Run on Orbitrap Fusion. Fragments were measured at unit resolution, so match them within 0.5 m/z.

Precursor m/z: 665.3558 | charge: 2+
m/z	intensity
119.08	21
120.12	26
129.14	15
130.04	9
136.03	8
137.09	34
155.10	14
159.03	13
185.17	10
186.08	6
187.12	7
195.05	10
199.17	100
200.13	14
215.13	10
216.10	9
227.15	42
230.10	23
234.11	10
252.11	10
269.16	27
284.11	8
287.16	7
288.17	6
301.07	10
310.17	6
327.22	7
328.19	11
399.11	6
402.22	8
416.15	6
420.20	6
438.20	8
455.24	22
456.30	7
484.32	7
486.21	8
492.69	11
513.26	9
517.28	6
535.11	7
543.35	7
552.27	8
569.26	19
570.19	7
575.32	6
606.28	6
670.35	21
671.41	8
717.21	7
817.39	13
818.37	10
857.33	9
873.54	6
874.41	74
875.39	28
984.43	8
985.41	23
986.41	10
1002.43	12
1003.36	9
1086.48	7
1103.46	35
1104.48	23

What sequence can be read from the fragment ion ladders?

Precursor m/z = 665.3558, charge = 2+, neutral mass = 1328.697 Da.

Take water plus a proton (19.018) as the start and read the y series from the C-terminus:
y 155.10: +136.08 = an open gap
y 269.16: +114.06 = N
y 455.24: +186.08 = W
y 569.26: +114.02 = N
y 670.35: +101.09 = T
y 817.39: +147.04 = F
y 874.41: +57.02 = G
y 1002.43: +128.02 = K/Q
y 1103.46: +101.03 = T
From the last y ion up to MH+: 226.24 = a gap that fits E + P, or L/I + L/I (order open)

The b-ion series, read from the N-terminus, with a start of 1.007 (one proton):
b2 227.15: +226.14 = a gap that fits E + P, or L/I + L/I (order open)
b3 328.19: +101.04 = T
b4 456.30: +128.11 = K/Q
b5 513.26: +56.96 = G

That gives (226.14 Da)T(K/Q)GFTNWN(136.08 Da); these steps do not settle the rest.

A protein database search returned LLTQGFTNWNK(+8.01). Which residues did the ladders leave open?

226.14 = LL (calculated 226.168)
136.08 = K(+8.01) (calculated 136.109)
The peptide's calculated mass is 1328.697 Da.

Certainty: near certain, 99%
Peak assignments: immonium F = 120.12, y1-H2O = 137.09, y1 = 155.10, immonium W = 159.03, a2 = 199.17, b2 = 227.15, y2-NH3 = 252.11, y2 = 269.16, b3-H2O = 310.17, b3 = 328.19, y3 = 455.24, b4 = 456.30, b5 = 513.26, y9-H2O²⁺ = 543.35, y4 = 569.26, y4 iso1 = 570.19, y5 = 670.35, y5 iso1 = 671.41, y6 = 817.39, y7-NH3 or b8-H2O = 857.33, y7 = 874.41, y8-H2O = 984.43, y8-NH3 = 985.41, y8-NH3 iso1 = 986.41, y8 = 1002.43, y8 iso1 = 1003.36, y9-NH3 = 1086.48, y9 = 1103.46, y9 iso1 = 1104.48